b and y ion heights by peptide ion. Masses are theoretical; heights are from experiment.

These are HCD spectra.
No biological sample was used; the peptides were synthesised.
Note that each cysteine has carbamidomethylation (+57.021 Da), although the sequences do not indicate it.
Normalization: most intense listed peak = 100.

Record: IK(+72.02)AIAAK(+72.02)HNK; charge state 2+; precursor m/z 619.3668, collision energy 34
147.113 3 y1
261.156 10 y2
314.207 46 b2
370.706 1 y6++
385.245 42 b3
398.215 29 y3
427.248 1 y7++
462.767 1 y8++
498.329 3 b4
562.825 17 y9++
569.366 1 b5
598.331 13 y4
640.403 1 b6
669.368 20 y5
740.405 43 y6
853.489 35 y7
924.526 100 y8
1124.642 10 y9

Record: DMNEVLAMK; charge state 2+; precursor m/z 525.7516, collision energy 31
147.113 100 y1
247.075 37 b2
278.153 36 y2
281.175 4 y5++
349.190 74 y3
361.118 11 b3
402.718 1 y7++
462.274 68 y4
468.238 11 y8++
490.160 12 b4
561.343 40 y5
589.229 3 b5
690.385 45 y6
702.313 1 b6
804.428 97 y7

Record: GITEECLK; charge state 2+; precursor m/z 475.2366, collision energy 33
147.113 14 y1
171.113 24 b2
260.197 11 y2
272.160 3 b3
390.184 3 y6++
420.228 24 y3
549.270 40 y4
678.313 30 y5
779.360 100 y6

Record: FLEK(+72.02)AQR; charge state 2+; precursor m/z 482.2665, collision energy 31
175.119 16 y1
261.160 18 b2
287.669 1 y4++
303.178 8 y2
331.181 1 b5++
352.190 3 y5++
374.215 25 y3
390.202 4 b3
408.732 10 y6++
574.331 30 y4
590.318 3 b4
703.373 100 y5
816.457 21 y6

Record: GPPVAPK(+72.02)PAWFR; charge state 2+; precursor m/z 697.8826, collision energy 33
155.081 29 b2
175.119 11 y1
252.134 20 b3
351.203 9 b4
422.240 17 b5
487.266 6 y7++
508.267 2 y3
522.785 2 y8++
669.372 5 y11++
676.357 14 y5
876.473 3 y6
887.499 6 b9
973.525 100 y7
1044.562 52 y8
1143.631 13 y9
1240.684 61 y10